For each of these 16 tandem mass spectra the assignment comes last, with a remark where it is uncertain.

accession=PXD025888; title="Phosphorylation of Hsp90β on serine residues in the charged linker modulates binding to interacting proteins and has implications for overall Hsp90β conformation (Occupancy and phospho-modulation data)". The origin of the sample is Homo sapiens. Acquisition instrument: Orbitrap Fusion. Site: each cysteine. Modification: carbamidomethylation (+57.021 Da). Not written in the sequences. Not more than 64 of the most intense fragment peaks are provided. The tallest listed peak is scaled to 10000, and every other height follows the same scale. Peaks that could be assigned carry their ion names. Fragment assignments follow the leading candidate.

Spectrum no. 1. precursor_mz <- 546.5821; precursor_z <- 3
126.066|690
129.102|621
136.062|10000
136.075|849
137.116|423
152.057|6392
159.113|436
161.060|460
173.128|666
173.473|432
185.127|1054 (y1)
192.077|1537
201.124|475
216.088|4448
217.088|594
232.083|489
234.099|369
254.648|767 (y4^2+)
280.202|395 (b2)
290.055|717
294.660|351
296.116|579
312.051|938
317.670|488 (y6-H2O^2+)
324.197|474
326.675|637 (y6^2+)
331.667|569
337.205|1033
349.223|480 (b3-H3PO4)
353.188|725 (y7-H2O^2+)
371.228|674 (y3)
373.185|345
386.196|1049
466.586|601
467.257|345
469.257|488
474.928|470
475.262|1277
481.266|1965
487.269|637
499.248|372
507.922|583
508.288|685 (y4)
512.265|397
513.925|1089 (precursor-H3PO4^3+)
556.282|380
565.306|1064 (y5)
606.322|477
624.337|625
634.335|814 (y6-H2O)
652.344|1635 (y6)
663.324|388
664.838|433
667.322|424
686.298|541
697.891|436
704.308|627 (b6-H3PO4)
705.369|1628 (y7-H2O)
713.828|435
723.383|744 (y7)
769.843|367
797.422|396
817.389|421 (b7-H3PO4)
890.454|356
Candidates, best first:
- R(+10)LS(ph)STS(ph)LASGHSVR(+10) | 35%
- R(+10)LS(ph)S(ph)TSLASGHSVR(+10) | 15%
- R(+10)LSS(ph)TS(ph)LASGHSVR(+10) | 15%
- R(+10)LS(ph)STSLAS(ph)GHSVR(+10) | 10%

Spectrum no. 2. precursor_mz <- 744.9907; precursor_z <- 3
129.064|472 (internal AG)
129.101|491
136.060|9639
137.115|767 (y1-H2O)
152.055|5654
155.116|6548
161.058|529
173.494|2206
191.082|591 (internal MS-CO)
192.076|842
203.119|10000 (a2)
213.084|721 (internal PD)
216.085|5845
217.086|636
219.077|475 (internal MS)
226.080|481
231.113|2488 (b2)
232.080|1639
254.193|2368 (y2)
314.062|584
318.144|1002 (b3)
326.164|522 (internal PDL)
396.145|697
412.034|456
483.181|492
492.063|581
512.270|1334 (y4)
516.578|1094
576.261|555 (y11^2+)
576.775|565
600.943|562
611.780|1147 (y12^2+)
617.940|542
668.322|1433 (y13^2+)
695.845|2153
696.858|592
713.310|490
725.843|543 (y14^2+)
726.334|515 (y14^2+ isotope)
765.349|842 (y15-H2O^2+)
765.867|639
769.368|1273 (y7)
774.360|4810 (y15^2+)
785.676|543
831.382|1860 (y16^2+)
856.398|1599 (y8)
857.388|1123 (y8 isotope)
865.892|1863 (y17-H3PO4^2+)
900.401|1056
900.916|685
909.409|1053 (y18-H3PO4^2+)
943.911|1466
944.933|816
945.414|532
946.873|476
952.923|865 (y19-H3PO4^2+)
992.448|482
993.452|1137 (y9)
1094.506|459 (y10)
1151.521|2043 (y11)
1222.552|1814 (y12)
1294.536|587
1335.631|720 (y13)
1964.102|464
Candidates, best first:
- VMSSS(ph)NPDLAGTHSAADEEVK(+8) | 80%
- VMSS(ph)SNPDLAGTHSAADEEVK(+8) | 15%

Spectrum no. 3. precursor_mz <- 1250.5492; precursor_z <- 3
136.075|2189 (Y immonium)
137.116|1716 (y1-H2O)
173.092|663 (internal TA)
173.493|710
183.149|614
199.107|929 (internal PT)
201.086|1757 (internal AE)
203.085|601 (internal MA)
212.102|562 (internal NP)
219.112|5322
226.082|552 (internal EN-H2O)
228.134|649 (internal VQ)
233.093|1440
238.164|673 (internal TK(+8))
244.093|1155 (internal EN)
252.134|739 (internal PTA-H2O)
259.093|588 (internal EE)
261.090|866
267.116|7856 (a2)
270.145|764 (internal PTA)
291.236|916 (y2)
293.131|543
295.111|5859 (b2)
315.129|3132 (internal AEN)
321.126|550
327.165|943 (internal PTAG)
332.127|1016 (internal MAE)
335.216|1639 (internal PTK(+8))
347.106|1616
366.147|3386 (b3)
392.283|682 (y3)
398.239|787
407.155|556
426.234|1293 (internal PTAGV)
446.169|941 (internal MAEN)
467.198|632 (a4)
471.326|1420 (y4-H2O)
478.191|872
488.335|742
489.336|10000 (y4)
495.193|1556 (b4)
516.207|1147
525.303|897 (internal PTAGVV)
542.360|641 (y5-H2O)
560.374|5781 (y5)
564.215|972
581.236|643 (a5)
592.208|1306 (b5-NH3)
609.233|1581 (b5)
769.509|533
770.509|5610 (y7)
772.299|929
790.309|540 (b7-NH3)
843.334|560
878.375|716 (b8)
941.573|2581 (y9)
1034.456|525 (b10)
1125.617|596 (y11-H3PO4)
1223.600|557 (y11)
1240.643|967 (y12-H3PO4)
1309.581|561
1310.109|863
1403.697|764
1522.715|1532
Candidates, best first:
- YMAENPTAGVVQEEEEDNLEYDS(ph)DGNPIAPTK(+8)K(+8) | 99%

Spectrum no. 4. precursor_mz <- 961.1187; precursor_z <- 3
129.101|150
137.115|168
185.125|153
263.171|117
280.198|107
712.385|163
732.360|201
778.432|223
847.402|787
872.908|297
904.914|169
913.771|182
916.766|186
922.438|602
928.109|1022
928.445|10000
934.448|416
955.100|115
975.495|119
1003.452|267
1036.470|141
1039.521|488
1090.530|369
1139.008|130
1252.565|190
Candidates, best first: no reliable match

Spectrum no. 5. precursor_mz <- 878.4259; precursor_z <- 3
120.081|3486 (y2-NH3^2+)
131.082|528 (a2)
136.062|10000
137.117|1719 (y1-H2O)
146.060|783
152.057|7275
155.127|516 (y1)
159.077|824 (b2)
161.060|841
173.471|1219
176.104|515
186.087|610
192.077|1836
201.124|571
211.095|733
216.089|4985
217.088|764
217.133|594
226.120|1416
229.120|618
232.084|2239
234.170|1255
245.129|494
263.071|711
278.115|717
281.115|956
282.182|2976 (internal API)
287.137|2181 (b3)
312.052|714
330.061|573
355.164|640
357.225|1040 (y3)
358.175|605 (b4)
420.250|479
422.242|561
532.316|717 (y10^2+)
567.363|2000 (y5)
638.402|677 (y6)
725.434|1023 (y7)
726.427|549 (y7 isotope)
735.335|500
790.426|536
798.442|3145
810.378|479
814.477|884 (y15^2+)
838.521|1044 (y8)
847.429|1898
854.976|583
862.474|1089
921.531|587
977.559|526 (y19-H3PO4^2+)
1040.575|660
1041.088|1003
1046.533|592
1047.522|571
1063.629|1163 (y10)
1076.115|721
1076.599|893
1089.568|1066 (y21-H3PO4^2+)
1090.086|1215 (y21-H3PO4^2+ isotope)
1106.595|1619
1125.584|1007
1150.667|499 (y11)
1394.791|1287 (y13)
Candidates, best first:
- TGQAGS(ph)LSGS(ph)PK(+8)PFSPQLSAPITTK(+8) | 55%
- TGQAGS(ph)LS(ph)GSPK(+8)PFSPQLSAPITTK(+8) | 25%
- TGQAGSLS(ph)GS(ph)PK(+8)PFSPQLSAPITTK(+8) | 15%

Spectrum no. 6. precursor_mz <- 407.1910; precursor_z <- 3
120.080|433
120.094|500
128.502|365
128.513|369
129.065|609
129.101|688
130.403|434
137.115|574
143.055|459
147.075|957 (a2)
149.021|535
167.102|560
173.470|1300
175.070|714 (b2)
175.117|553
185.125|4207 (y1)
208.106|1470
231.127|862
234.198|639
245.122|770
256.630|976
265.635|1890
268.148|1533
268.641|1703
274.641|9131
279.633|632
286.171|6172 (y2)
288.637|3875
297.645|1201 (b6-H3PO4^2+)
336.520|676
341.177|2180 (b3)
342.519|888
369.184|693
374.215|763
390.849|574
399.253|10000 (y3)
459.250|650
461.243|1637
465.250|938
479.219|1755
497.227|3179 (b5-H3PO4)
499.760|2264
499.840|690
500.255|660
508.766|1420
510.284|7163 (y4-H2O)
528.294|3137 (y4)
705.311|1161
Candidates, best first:
- SSR(+10)SS(ph)PELTR(+10) | 75%
- SSR(+10)S(ph)SPELTR(+10) | 20%

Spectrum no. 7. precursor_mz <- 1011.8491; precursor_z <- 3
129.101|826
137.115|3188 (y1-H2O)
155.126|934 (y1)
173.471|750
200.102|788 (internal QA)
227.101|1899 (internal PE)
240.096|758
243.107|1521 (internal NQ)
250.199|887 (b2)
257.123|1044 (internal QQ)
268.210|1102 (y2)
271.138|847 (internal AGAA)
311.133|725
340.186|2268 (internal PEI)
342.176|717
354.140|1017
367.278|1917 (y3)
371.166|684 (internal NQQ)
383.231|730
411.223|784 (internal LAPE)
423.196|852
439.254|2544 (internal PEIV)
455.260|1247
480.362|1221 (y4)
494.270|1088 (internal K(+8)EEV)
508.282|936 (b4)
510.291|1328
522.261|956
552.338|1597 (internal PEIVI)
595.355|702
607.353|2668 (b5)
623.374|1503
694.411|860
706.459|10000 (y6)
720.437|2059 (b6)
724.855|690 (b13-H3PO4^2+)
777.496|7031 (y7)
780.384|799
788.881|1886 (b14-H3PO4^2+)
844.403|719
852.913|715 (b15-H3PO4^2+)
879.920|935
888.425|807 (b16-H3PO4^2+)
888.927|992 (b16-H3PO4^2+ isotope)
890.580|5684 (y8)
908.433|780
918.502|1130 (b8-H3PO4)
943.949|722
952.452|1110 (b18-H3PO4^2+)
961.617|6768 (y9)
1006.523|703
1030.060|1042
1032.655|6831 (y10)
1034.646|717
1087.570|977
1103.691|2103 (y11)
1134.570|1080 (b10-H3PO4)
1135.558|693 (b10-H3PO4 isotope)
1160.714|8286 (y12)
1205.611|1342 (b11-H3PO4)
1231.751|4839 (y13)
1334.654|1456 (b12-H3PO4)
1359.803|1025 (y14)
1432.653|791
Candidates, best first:
- IK(+8)EEVLS(ph)ESEAENQQAGAAALAPEIVIK(+8) | 65%
- IK(+8)EEVLSES(ph)EAENQQAGAAALAPEIVIK(+8) | 35%

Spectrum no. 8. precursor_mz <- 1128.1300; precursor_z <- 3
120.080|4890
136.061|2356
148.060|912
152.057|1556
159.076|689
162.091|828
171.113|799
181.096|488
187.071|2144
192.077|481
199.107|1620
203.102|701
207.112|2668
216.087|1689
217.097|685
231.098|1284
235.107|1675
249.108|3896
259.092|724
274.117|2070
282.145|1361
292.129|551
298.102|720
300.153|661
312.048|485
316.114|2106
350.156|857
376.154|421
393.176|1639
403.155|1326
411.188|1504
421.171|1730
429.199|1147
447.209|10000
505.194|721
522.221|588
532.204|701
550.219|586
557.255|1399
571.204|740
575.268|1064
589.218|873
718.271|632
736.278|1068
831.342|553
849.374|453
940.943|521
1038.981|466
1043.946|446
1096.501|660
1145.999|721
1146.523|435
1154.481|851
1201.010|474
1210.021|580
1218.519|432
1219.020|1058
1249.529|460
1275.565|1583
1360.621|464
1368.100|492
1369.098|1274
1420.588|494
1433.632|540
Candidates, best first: no confident match

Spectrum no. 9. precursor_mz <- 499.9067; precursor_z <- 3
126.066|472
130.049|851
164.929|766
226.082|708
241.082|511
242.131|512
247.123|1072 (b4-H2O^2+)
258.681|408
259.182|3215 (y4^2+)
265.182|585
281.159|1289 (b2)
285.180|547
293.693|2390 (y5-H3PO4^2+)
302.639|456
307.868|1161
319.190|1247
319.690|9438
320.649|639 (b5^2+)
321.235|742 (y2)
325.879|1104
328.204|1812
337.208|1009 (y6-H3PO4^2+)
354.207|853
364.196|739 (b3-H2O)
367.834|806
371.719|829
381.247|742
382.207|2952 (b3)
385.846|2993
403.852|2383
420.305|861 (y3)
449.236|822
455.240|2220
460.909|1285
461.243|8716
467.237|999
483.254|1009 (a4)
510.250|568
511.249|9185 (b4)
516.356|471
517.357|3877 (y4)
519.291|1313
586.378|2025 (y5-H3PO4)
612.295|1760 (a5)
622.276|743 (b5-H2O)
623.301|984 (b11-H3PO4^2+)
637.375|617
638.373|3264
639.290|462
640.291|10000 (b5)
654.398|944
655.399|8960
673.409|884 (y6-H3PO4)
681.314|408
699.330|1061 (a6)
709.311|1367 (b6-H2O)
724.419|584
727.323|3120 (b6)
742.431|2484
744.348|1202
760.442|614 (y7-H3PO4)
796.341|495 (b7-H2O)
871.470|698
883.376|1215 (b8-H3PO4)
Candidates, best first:
- R(+10)NTEESSS(ph)PVR(+10)K(+8) | 99%

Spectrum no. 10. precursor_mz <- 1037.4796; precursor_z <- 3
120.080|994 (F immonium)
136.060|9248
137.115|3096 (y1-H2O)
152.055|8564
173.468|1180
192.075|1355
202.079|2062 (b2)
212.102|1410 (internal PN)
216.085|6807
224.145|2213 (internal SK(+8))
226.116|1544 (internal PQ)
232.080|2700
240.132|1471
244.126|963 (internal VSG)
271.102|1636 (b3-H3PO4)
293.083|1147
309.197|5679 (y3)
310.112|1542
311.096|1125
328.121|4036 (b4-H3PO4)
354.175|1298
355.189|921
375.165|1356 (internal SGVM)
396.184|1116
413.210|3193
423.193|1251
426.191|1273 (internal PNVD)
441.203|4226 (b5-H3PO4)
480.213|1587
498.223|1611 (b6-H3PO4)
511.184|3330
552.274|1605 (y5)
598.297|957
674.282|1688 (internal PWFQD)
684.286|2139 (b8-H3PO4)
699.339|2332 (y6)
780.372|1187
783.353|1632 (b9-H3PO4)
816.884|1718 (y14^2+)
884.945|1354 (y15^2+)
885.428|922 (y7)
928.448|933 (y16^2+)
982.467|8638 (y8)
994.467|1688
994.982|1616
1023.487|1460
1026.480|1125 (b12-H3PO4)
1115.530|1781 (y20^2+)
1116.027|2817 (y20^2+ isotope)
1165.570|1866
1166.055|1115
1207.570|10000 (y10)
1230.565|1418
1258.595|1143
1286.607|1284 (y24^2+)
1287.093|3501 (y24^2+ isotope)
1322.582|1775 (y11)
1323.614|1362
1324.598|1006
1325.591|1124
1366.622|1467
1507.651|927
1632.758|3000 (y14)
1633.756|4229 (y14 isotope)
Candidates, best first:
- SNS(ph)GLGGEVSGVMSK(+8)PNVDPQPWFQDGPK(+8) | 70%
- S(ph)NSGLGGEVSGVMSK(+8)PNVDPQPWFQDGPK(+8) | 25%

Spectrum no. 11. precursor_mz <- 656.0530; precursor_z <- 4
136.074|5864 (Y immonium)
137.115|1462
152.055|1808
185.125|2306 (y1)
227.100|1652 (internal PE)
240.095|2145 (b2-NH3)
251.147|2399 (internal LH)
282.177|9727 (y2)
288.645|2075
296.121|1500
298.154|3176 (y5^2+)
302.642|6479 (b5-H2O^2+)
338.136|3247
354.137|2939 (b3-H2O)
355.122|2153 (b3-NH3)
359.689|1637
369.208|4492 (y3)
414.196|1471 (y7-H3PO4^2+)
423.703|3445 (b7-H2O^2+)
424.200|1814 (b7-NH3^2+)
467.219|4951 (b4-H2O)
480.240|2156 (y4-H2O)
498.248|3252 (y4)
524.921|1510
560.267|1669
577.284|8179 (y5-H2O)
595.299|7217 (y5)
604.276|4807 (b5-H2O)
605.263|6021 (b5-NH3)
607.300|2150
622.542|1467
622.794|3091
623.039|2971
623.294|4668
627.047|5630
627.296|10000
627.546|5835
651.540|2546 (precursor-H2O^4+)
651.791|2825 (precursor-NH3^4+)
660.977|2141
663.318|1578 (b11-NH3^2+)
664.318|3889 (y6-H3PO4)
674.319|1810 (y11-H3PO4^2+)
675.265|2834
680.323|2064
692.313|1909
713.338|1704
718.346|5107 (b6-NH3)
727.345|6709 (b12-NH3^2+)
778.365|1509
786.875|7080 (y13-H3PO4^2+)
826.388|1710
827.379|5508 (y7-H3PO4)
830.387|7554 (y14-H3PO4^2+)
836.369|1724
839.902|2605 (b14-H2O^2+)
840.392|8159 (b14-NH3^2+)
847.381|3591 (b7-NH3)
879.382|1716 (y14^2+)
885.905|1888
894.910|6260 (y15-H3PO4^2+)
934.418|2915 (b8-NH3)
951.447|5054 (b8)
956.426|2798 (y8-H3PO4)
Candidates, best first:
- QQDLHLESPQR(+10)QPEYS(ph)PESPR(+10) | 98%

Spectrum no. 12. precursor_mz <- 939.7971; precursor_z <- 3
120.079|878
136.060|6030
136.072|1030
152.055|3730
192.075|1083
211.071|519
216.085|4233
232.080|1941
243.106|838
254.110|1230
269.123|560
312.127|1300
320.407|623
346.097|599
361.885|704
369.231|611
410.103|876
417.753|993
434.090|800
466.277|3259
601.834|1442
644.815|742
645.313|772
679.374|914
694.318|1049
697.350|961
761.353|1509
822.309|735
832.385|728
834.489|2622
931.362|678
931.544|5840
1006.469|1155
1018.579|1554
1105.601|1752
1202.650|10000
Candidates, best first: unassigned

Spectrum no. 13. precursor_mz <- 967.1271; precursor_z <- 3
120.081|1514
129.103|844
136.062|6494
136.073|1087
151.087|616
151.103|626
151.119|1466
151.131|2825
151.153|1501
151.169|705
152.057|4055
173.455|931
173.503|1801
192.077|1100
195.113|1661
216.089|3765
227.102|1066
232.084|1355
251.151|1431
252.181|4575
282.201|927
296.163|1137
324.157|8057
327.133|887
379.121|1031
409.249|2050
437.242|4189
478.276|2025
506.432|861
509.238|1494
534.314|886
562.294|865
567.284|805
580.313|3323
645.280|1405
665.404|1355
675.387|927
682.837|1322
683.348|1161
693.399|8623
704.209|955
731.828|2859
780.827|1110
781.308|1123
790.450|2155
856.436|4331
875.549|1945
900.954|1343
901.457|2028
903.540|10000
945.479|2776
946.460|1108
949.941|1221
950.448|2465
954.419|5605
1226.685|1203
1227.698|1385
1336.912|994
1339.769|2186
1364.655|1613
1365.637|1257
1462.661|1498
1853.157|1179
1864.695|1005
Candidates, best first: no confident match

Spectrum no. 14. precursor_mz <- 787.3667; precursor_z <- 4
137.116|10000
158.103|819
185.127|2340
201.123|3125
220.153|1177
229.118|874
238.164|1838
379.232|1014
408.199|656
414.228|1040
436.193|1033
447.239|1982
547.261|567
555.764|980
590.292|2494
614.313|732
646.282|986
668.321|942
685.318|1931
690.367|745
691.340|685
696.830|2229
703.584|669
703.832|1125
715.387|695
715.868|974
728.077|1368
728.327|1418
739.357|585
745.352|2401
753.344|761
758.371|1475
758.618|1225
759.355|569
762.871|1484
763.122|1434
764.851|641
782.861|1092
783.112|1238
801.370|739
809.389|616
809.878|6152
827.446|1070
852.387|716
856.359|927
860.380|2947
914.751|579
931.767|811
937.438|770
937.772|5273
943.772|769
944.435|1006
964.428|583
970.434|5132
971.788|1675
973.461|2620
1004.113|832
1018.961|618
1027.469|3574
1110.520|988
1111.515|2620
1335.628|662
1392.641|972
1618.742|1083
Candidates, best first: unassigned

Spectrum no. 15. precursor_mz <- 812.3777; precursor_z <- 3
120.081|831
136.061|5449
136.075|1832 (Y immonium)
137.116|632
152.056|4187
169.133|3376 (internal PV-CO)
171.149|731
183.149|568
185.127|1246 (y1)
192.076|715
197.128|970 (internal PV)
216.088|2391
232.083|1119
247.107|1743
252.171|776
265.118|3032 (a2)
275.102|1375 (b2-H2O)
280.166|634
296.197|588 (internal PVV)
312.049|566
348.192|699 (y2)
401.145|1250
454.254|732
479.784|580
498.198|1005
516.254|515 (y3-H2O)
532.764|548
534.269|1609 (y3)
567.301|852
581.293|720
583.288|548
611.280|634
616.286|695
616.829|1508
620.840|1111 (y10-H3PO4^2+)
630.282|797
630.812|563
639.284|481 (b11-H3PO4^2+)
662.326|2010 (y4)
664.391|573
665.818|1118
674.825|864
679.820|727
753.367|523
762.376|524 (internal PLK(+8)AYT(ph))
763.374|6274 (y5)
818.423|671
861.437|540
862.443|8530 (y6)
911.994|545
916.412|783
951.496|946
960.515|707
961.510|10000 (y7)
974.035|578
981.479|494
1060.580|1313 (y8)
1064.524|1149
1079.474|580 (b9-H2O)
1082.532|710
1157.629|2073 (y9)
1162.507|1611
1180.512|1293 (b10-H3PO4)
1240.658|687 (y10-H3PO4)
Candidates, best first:
- EYGS(ph)PLK(+8)AYT(ph)PVVVTQWYR(+10) | 95%

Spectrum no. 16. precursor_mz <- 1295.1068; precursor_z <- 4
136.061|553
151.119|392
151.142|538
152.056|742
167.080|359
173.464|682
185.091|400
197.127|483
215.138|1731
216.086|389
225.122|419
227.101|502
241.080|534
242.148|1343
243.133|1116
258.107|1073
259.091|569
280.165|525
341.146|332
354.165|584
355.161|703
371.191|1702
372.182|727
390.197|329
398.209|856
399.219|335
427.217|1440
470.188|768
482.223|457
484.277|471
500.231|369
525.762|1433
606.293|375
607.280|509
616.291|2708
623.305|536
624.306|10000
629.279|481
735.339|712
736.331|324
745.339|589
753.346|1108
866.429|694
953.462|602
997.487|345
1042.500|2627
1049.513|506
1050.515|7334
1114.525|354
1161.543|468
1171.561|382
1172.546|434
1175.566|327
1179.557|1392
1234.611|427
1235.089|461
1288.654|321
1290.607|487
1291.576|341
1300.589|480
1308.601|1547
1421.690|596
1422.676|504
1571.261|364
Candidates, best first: not identified